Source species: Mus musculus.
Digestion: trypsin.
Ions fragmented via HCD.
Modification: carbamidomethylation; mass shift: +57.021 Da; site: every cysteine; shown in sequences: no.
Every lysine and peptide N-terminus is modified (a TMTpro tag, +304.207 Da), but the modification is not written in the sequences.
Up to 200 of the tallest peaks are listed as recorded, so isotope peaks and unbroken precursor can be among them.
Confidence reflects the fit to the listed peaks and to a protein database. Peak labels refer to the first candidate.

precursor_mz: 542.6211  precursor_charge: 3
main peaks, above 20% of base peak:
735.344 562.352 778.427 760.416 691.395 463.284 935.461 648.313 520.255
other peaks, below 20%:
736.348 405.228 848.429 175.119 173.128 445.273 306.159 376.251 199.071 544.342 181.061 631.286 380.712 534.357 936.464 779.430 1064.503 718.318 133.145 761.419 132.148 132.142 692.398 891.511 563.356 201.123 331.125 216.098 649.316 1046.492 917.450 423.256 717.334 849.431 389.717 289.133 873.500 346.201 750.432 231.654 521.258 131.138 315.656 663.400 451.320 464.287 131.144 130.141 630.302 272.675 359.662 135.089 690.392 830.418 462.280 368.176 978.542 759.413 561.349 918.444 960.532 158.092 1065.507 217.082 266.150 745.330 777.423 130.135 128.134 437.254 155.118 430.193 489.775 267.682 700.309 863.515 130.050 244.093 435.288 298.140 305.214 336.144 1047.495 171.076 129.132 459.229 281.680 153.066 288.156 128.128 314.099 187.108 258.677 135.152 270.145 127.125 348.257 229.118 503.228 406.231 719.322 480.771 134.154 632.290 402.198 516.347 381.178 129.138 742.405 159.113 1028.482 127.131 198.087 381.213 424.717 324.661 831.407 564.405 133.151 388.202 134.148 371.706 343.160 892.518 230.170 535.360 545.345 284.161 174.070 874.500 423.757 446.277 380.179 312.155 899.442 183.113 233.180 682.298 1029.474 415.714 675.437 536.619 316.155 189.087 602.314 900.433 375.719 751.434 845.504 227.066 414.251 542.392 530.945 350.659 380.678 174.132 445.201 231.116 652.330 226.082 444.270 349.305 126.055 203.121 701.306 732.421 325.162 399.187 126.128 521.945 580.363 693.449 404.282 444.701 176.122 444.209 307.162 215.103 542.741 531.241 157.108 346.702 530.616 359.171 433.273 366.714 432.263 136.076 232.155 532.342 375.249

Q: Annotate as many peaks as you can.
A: 175.12 y_1 +R, 306.16 y_2 +M, 405.23 y_3 +V, 520.26 y_4 +D, 648.31 y_5 +Q, 324.66 y_5^2, 735.34 y_6 +S, 368.18 y_6^2, 848.43 y_7 +L, 424.72 y_7^2, 935.46 y_8 +S, 1064.50 y_9 +E, 376.25 b_1 +A, 463.28 b_2 +S, 562.35 b_3 +V, 691.40 b_4 +E, 778.43 b_5 +S, 891.51 b_6 +L, 978.54 b_7 +S, 157.11 y_1-H2O, 158.09 y_1-NH3, 289.13 y_2-NH3, 388.20 y_3-NH3, 503.23 y_4-NH3, 630.30 y_5-H2O, 631.29 y_5-NH3, 315.66 y_5-H2O^2, 717.33 y_6-H2O, 718.32 y_6-NH3, 359.17 y_6-H2O^2, 359.66 y_6-NH3^2, 830.42 y_7-H2O, 831.41 y_7-NH3, 415.71 y_7-H2O^2, 917.45 y_8-H2O, 459.23 y_8-H2O^2, 1046.49 y_9-H2O, 445.27 b_2-H2O, 544.34 b_3-H2O, 760.42 b_5-H2O, 873.50 b_6-H2O, 960.53 b_7-H2O, 348.26 a_1, 435.29 a_2, 534.36 a_3, 663.40 a_4, 750.43 a_5, 863.52 a_6, 536.62 parent-H2O^3, 159.11 internal-SV-CO, 173.13 internal-SL-CO, 183.11 internal-SL-H2O, 187.11 internal-SV, 189.09 internal-ES-CO, 198.09 internal-SQ-H2O, 199.07 internal-ES-H2O, 201.12 internal-SL, 203.12 internal-VM-CO, 215.10 internal-DV, 216.10 internal-SQ, 217.08 internal-ES, 229.12 internal-VE, 231.12 internal-VM, 244.09 internal-QD, 270.15 internal-SLS-H2O, 288.16 internal-SLS, 331.13 internal-SQD, 343.16 internal-QDV, 430.19 internal-SQDV, 444.21 internal-LSQD, 305.21 intact tag, 126.13 tag reporter, 127.13 tag reporter, 127.13 tag reporter, 128.13 tag reporter, 128.13 tag reporter, 129.13 tag reporter, 129.14 tag reporter, 130.14 tag reporter, 130.14 tag reporter, 131.14 tag reporter, 131.14 tag reporter, 132.14 tag reporter, 132.15 tag reporter, 133.15 tag reporter, 133.15 tag reporter, 134.15 tag reporter, 134.15 tag reporter, 135.15 tag reporter, 174.13 internal-SL-CO+i, 176.12 y_1+i, 307.16 y_2+i, 316.16 y_5-H2O^2+i, 325.16 y_5^2+i, 406.23 y_3+i, 446.28 b_2-H2O+i, 464.29 b_2+i, 521.26 y_4+i, 535.36 a_3+i, 545.35 b_3-H2O+i, 563.36 b_3+i, 632.29 y_5-NH3+i, 649.32 y_5+i, 692.40 b_4+i, 719.32 y_6-NH3+i, 736.35 y_6+i, 751.43 a_5+i, 761.42 b_5-H2O+i, 779.43 b_5+i, 849.43 y_7+i, 874.50 b_6-H2O+i, 892.52 b_6+i, 936.46 y_8+i, 1047.50 y_9-H2O+i, 1065.51 y_9+i

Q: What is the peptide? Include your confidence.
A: {"ASVESLSQDVMR": "99%"}

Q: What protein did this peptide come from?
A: Vacuolar protein sorting-associated protein 52 homolog (Vps52, Q8C754), residues 651 to 662.

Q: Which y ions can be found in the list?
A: y1, y2, y3, y4, y5, y6, y7, y8 and y9.

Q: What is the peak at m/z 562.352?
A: Peak m/z 562.352 -> b_3: the first 3 residues (ASV), charge 1+.

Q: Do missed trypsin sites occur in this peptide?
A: No site was missed.